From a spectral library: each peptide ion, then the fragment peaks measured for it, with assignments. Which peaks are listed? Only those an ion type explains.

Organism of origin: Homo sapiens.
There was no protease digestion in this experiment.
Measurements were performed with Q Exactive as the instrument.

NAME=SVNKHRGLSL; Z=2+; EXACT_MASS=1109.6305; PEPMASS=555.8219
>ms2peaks
| 159.113 | 12 | [a2]
| 187.108 | 5 | [b2]
| 219.134 | 2 | [y2]
| 243.145 | 4 | [NK internal]
| 301.150 | 1 | [b3]
| 405.752 | 1 | [y7++]
| 545.341 | 5 | [y5]
| 546.818 | 5 | [parent-H2O++]
| 548.295 | 2 | [b5-H2O]
| 682.399 | 24 | [y6]
| 722.406 | 2 | [b6]
| 810.494 | 9 | [y7]
| 864.518 | 6 | [a8]
| 892.517 | 9 | [b8]
| 907.512 | 5 | [y8-NH3]
| 924.538 | 38 | [y8]
| 961.528 | 3 | [b9-H2O]
| 979.542 | 7 | [b9]
| 1023.606 | 3 | [y9]
| 1110.640 | 100 | [parent]
Assignment confidence: confident

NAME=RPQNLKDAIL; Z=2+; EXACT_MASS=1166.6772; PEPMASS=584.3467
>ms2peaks
| 157.133 | 4 | [AI-CO internal]
| 159.076 | 1 | [DA-CO internal]
| 185.129 | 2 | [AI internal]
| 187.071 | 3 | [DA internal]
| 245.186 | 5 | [y2]
| 254.162 | 3 | [b2]
| 300.155 | 3 | [DAI internal]
| 315.166 | 2 | [KDA internal]
| 382.218 | 2 | [b3]
| 428.249 | 5 | [LKDA internal]
| 453.251 | 2 | [b8-H2O++]
| 581.351 | 6 | [a5]
| 609.347 | 19 | [b5]
| 737.441 | 24 | [b6]
| 834.458 | 15 | [b7-H2O]
| 852.470 | 46 | [b7]
| 895.509 | 9 | [a8]
| 906.487 | 6 | [b8-NH3]
| 923.506 | 81 | [b8]
| 1008.591 | 100 | [a9]
| 1036.586 | 30 | [b9]
| 1167.683 | 89 | [parent]
Assignment confidence: confident

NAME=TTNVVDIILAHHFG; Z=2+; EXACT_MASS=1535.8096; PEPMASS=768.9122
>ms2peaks
| 120.080 | 25 | [imm. F]
| 175.109 | 15 | [a2]
| 186.124 | 30 | [NV-CO internal]
| 203.103 | 11 | [b2]
| 214.119 | 15 | [NV internal]
| 299.138 | 20 | [b3-H2O]
| 317.146 | 40 | [b3]
| 360.167 | 27 | [y3]
| 388.218 | 22 | [a4]
| 416.214 | 48 | [b4]
| 497.228 | 25 | [y4]
| 568.255 | 17 | [y5]
| 681.344 | 19 | [y6]
| 794.427 | 29 | [y7]
| 907.504 | 45 | [y8]
| 1022.555 | 75 | [y9]
| 1121.617 | 100 | [y10]
Assignment confidence: confident